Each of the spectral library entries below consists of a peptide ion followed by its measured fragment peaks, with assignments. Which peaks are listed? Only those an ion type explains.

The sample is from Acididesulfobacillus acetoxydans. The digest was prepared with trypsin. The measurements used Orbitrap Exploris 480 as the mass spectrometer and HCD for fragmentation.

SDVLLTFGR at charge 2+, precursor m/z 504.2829
120.082 82 [imm F]
158.094 23 [y1-NH3+]
175.073 86 [a2+]
175.120 103 [y1+]
185.166 97 [VL-CO internal]
203.067 267 [b2+]
213.162 77 [VL internal]
215.115 33 [y2-NH3+]
232.143 49 [y2+]
274.142 64 [a3+]
302.136 520 [b3+]
362.184 37 [y3-NH3+]
379.213 141 [y3+]
387.227 45 [a4+]
415.220 77 [b4+]
480.259 698 [y4+]
575.336 64 [y5-H2O+]
593.344 999 [y5+]
688.418 34 [y6-H2O+]
706.429 890 [y6+]
805.502 187 [y7+]
Match probability: 99%

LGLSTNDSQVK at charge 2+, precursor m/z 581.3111
129.103 110 [y1-H2O+]
130.087 35 [y1-NH3+]
143.119 124 [a2+]
147.114 86 [y1+]
171.114 235 [b2+]
173.129 44 [LS-CO internal]
189.088 22 [ST internal]
201.124 51 [LS internal]
246.182 55 [y2+]
258.146 46 [GLS internal]
284.198 79 [b3+]
353.220 30 [b4-H2O+]
371.233 40 [b4+]
374.242 26 [y3+]
418.160 32 [STND internal]
430.710 35 [y8-H2O++]
439.721 21 [y8++]
461.274 135 [y4+]
515.765 44 [y10-H2O++]
572.302 60 [precursor-H2O++]
576.302 94 [y5+]
673.318 23 [y6-NH3+]
690.346 237 [y6+]
773.389 25 [y7-H2O+]
791.394 424 [y7+]
860.416 67 [y8-H2O+]
878.426 999 [y8+]
991.506 138 [y9+]
1030.522 33 [y10-H2O+]
1048.531 409 [y10+]
Match probability: 99%

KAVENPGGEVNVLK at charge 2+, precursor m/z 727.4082
101.108 93 [a1+]
129.103 669 [y1-H2O+]
130.088 162 [y1-NH3+]
147.113 360 [y1+]
200.140 129 [b2+]
214.120 107 [VN internal]
260.199 319 [y2+]
281.198 64 [b3-H2O+]
299.209 209 [b3+]
410.238 85 [b4-H2O+]
428.253 263 [b4+]
473.314 135 [y4+]
525.269 421 [b5-NH3+]
542.296 276 [b5+]
548.278 84 [b11++]
554.260 125 [PGGEVN internal]
572.379 90 [y5+]
597.820 123 [b12++]
718.890 150 [precursor-NH3++]
719.398 245 [precursor-NH3++ 13C]
815.467 165 [y8+]
882.443 264 [b9+]
912.518 999 [y9+]
981.500 135 [b10+]
1026.566 255 [y10+]
1095.552 371 [b11+]
1155.615 224 [y11+]
1194.618 316 [b12+]
1254.676 190 [y12+]
1255.684 240 [y12+ 13C]
1307.691 103 [b13+]
Match probability: 99%

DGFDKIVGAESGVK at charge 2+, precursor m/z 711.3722
102.055 44 [imm E]
120.081 371 [imm F]
129.103 542 [y1-H2O+]
130.087 90 [y1-NH3+]
147.114 254 [y1+]
173.057 35 [b2+]
244.131 254 [DK internal]
246.183 49 [y2+]
263.104 41 [FD internal]
302.118 30 [b3-H2O+]
303.205 86 [y3+]
320.127 117 [b3+]
390.236 219 [y4+]
417.142 30 [b4-H2O+]
435.154 218 [b4+]
494.298 156 [y10++]
519.277 82 [y5+]
545.236 62 [b5-H2O+]
551.814 97 [y11++]
563.249 120 [b5+]
572.314 32 [y6-H2O+]
590.317 70 [y6+]
625.347 67 [y12++]
647.339 688 [y7+]
653.857 323 [y13++]
658.322 137 [b6-H2O+]
676.332 379 [b6+]
702.369 155 [precursor-H2O++]
702.863 170 [precursor-NH3++]
728.397 36 [y8-H2O+]
746.408 999 [y8+]
775.403 220 [b7+]
832.422 36 [b8+]
841.486 47 [y9-H2O+]
859.494 660 [y9+]
903.459 58 [b9+]
987.595 178 [y10+]
1032.513 54 [b10+]
1102.614 161 [y11+]
1158.550 32 [b12-H2O+]
1176.562 92 [b12+]
1275.622 63 [b13+]
Match probability: 99%